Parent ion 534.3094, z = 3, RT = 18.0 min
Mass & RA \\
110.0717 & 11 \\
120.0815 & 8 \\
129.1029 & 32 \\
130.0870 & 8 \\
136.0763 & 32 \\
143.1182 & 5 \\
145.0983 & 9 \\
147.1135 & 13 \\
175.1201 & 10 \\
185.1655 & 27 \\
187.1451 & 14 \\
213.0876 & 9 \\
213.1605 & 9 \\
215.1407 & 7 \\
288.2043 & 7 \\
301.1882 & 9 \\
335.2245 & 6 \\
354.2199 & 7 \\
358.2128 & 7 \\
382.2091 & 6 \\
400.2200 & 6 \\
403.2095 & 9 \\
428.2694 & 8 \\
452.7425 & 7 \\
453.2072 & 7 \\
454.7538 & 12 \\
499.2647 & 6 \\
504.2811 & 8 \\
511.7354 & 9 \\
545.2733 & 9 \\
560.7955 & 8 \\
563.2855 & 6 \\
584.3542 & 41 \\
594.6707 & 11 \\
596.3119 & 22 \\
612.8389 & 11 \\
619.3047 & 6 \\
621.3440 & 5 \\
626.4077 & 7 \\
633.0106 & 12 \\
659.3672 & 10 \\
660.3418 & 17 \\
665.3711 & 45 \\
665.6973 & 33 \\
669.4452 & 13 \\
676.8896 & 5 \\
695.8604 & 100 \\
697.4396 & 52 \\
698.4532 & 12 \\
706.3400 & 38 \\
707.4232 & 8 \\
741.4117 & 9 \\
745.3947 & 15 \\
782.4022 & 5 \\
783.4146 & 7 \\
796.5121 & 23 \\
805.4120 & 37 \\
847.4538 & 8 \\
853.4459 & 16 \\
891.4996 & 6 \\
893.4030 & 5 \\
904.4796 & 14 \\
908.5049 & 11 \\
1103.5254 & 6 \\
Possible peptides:
1. GRTLVGIVVSDKNDK: firm, 99%
Theoretical neutral mass: 1599.8944 Da
Precursor error: +7.5 ppm
Share of listed intensity explained: 33%
Cleavages seen: 8 of 14
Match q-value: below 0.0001
Protein match: Small ribosomal subunit protein uS17 (rpsQ, Q72CH1)
Protein positions: 10-24
Species: Nitratidesulfovibrio vulgaris
Neutral mass: 1599.906 Da
Peaks accounted for:
* 697.4396 = b7
* 584.3542 = b6
* 706.3400 = y6
* 805.4120 = y7
* 129.1029 = y1-H2O
* 796.5121 = b8
* 904.4796 = y8
* 147.1135 = y1
* 669.4452 = a7
* 403.2095 = y7++
* 504.2811 = y4
* 130.0870 = y1-NH3
* 428.2694 = b4
* 452.7425 = y8++
* 619.3047 = y5
Probable co-eluting peptide: TAGGLYIPDTAKEKPSRGEVVAAGPGK (5+), giving y3 301.1882, y4 358.2128, b5 400.2200, b6 563.2855

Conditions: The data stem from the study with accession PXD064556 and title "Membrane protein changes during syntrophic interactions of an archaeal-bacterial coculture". Species in the dataset: Nitratidesulfovibrio vulgaris str. Hildenborough and Methanococcus maripaludis S2. The proteins were cleaved with trypsin. Instrument used: Orbitrap Exploris 480. Fragmentation used: HCD.